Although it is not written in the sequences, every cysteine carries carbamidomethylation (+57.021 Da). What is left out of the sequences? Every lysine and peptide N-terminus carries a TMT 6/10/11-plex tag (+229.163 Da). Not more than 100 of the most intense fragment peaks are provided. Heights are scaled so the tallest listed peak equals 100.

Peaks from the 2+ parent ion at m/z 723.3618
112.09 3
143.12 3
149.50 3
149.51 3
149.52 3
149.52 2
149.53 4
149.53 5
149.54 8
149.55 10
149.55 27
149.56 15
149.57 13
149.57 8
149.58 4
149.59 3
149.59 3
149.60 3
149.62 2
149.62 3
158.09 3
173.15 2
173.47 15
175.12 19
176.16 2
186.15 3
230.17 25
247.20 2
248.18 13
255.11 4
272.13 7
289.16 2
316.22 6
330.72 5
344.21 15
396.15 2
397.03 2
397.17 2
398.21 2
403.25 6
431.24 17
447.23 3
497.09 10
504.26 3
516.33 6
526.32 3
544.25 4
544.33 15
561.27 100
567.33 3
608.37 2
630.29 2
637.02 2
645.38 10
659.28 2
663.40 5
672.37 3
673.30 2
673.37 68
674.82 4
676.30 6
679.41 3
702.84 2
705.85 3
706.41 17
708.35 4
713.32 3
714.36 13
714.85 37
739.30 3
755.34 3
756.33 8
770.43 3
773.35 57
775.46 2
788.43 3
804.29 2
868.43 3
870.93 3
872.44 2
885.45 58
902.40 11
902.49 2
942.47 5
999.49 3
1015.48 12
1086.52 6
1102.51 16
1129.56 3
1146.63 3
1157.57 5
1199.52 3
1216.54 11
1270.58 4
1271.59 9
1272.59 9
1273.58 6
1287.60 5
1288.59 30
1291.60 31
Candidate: NSLEPN(deam)GGSANR, confident, 99%
Modified residues: deamidation on N6; Chemical formula: C55[13C]4H97N18[15N]O23; Monoisotopic mass: 1444.7109 Da; Precursor mass error: -1.3 ppm; Intensity explained: 62%; Backbone bonds with an ion: 11 of 11; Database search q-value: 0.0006; Protein's organism: Chaetomium thermophilum; Neutral mass: 1444.709 Da; Residues the ladder does not order: none
Peak identities: 175.12 (y(1) +R), 289.16 (y(2) +N), 447.23 (y(4) +SA), 504.26 (y(5) +G), 561.27 (y(6) +G), 676.30 (y(7) +N(deam)), 773.35 (y(8) +P), 902.40 (y(9) +E), 1015.48 (y(10) +L), 1102.51 (y(11) +S), 344.21 (b(1) +N), 431.24 (b(2) +S), 544.33 (b(3) +L), 673.37 (b(4) +E), 770.43 (b(5) +P), 885.45 (b(6) +N(deam)), 942.47 (b(7) +G), 999.49 (b(8) +G), 1086.52 (b(9) +S), 1157.57 (b(10) +A), 1271.59 (b(11) +N), 158.09 (y(1)-NH3), 272.13 (y(2)-NH3), 544.25 (y(6)-NH3), 659.28 (y(7)-NH3), 755.34 (y(8)-H2O), 756.33 (y(8)-NH3), 526.32 (b(3)-H2O), 868.43 (b(6)-NH3), 316.22 (a(1)), 403.25 (a(2)), 516.33 (a(3)), 645.38 (a(4)), 1129.56 (a(10)), 714.36 (precursor-H2O 2+), 714.85 (precursor-NH3 2+), 112.09 (R-NH3 immonium), 230.17 (cleaved tag), 1272.59 (b(11) 13C)

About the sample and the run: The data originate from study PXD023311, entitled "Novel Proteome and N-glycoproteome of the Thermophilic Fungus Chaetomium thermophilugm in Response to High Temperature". Organism(s): Thermochaetoides thermophila. Sample details: strain: CGMCC 3.17990; material: mycelium; medium: CCM medium; time: 3 days growth; temperature: 30, 50 and 55 °C mixed in one TMT set; fraction: 1. Proteolysis was carried out with trypsin. Instrument: Q Exactive Plus (fragmentation by HCD).